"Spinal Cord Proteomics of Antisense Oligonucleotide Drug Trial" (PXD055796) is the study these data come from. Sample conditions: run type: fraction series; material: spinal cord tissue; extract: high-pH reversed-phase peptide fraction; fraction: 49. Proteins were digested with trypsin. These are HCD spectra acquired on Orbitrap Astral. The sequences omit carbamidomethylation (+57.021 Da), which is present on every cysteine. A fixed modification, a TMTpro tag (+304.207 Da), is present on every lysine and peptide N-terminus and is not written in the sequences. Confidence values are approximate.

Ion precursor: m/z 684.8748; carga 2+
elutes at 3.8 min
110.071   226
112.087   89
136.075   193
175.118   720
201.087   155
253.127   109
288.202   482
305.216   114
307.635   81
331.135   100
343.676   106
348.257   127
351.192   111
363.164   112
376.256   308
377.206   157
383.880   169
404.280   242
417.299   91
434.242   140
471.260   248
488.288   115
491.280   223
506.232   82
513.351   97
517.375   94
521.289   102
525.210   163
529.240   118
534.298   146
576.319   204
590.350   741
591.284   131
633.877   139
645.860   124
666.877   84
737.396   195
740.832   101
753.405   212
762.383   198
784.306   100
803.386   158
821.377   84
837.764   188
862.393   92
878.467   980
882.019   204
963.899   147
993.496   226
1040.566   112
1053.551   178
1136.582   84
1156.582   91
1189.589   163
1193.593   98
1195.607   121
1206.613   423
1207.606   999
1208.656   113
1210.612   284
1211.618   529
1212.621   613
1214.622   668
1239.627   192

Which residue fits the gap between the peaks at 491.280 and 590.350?
Measured gap 99.070 versus residue mass 99.068: a match to valine (V).

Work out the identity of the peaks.
y1+ +R 175.12
y2+ +L 288.20
y4+ +AE 488.29
y7+ +VYQ 878.47
y8+ +D 993.50
b1+ +A 376.26
b2+ +D 491.28
b3+ +V 590.35
b4+ +Y 753.41
y4-NH3+ 471.26
y6-NH3+ 762.38
a1+ 348.26
int YQA 363.16
R-NH3 immonium 112.09
Y immonium 136.08
cleaved tag 305.22

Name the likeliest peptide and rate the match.
ADVYQAELR, very high, 99%

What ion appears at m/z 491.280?
The signal at m/z 491.280 corresponds to b2+, namely the first 2 residues (AD), charge 1+.

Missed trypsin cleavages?
There are none.

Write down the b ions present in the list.
b1, b2, b3 and b4.